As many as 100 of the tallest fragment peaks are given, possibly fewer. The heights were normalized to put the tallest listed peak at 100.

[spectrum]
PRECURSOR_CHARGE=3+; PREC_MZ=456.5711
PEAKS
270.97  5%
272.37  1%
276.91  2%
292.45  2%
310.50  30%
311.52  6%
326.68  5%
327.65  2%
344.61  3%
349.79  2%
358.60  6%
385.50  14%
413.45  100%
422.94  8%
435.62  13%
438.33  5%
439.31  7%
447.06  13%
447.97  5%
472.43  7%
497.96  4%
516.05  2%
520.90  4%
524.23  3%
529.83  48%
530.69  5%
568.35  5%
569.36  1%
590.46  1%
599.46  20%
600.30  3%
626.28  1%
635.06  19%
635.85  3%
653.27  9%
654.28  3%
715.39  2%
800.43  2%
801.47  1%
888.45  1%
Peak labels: 310.50: y2; 524.23: y4; 653.27: y5; 800.43: y6; 599.46: y9++; 635.06: y10++; 568.35: b5; 715.39: b6; 422.94: b7++; 472.43: b8++; 529.83: b9++; 569.36: b5 13C; 654.28: y5 13C; 801.47: y6 13C
Shortlist:
  VARQIM[+15.9949]EVDYK (0.99)
Mods: oxidation on M6 | Monoisotopic mass: 1366.6915 Da | Source protein: NAD(P)H-quinone oxidoreductase chain 5 (ndhF, Q55429) | Protein's organism: Synechocystis sp. | Order not fixed by the main ion series: R3-I5, Y10-K11

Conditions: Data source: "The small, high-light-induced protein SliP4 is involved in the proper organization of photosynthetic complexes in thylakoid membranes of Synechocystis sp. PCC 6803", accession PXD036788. organism=Synechocystis sp. PCC 6803. The study characterises SliP4, a 37-amino-acid high-light-induced protein of Synechocystis sp. PCC 6803, and its association with photosystem I, photosystem II and NDH1 complexes. FLAG-tagged SliP4 and associated proteins were purified from wild-type, PSI-less and PSII-less backgrounds, separated by native and SDS gels, and gel bands or spots were identified by mass spectrometry. Cleavage enzyme: trypsin. MS instrument: LTQ Orbitrap Velos. MS2 resolution: low (0.5 m/z tolerance).